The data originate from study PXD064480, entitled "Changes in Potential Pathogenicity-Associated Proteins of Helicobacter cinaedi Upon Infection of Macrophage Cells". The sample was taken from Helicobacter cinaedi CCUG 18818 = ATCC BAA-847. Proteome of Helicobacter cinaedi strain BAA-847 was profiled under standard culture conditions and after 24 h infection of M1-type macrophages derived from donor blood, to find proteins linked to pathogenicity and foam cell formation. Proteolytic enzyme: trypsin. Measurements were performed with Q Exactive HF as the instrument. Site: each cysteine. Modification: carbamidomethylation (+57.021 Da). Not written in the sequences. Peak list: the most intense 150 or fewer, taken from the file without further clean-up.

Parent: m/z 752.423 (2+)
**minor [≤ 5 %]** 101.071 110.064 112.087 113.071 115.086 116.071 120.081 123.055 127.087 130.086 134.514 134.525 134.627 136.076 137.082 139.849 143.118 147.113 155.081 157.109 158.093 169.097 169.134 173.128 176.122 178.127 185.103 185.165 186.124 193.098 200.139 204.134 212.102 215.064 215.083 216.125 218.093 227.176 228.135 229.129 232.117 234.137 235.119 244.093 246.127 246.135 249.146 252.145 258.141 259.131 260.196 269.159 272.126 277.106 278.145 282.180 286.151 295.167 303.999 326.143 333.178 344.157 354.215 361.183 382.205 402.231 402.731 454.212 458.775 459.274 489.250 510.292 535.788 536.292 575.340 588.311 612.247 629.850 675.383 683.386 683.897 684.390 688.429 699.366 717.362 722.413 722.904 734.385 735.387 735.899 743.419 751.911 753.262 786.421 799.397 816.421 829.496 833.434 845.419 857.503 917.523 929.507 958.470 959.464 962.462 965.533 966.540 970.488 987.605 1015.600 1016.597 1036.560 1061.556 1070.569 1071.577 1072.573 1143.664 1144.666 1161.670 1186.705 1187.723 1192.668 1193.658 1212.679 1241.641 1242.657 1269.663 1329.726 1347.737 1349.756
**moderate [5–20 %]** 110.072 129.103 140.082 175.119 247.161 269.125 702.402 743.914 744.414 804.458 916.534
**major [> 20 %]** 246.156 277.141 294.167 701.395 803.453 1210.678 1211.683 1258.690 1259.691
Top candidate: HRPALIDIVQDAR - very strong
Explained intensity: 76%; Backbone bonds with an ion: 10 of 12; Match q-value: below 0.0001; From protein: Arginine decarboxylase (speA, A0AAI8QI58); Species: Helicobacter cinaedi
Peak annotations:
mz,ion
101.071,Q immonium
110.072,H immonium
112.087,R-NH3 immonium
157.109,y1-H2O
158.093,y1-NH3
169.097,PA internal
175.119,y1
176.122,y1 M+1
200.139,VQ-CO internal
227.176,LI internal
228.135,VQ internal
229.129,y2-NH3
244.093,QD internal
246.156,y2
247.161,y2 M+1
277.141,b2-NH3
278.145,b2-NH3 M+1
282.180,PAL internal
294.167,b2
344.157,y3-NH3
361.183,y3
402.231,b7²⁺
402.731,b7²⁺ M+1
458.775,b8²⁺
459.274,b8²⁺ M+1
510.292,PALID internal
575.340,b5
588.311,y5
629.850,b11²⁺
675.383,y12-NH3²⁺
683.386,y6-H2O
683.897,y12²⁺
688.429,b6
701.395,y6
702.402,y6 M+1
743.419,prec-H2O²⁺
743.914,prec-NH3²⁺
744.414,prec-NH3²⁺ M+1
786.421,b7-NH3
799.397,y7-NH3
803.453,b7
804.458,b7 M+1
816.421,y7
916.534,b8
929.507,y8
987.605,a9
1015.600,b9
1016.597,b9 M+1
1143.664,b10
1144.666,b10 M+1
1192.668,y11-H2O
1193.658,y11-NH3
1210.678,y11
1211.683,y11 M+1
1212.679,y11 M+2
1258.690,b11
1259.691,b11 M+1
1329.726,b12
1349.756,y12-NH3